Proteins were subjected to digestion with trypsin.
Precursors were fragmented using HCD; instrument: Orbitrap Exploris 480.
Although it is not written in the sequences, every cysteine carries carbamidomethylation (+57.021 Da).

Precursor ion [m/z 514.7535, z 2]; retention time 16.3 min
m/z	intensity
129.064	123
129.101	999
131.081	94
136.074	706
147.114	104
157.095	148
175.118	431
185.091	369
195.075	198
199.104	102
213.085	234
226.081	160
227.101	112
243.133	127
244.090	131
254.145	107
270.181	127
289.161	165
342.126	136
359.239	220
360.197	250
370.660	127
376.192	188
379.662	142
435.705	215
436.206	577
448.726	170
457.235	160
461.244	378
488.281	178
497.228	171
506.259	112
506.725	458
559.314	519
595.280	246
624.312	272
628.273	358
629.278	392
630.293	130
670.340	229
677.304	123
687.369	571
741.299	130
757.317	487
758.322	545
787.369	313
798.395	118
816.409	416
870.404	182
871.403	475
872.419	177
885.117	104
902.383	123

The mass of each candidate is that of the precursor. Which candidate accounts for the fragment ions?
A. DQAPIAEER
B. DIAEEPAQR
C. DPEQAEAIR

C.

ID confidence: 0.99
Assigned peaks:
y1 175.118
a2 185.091
b2-H2O 195.075
b2 213.085
b3 342.126
y3 359.239
y8-NH3++ 448.726
y8++ 457.235
y4 488.281
y5 559.314
y6-NH3 670.340
y6 687.369
b7 741.299
y7-H2O 798.395
y7 816.409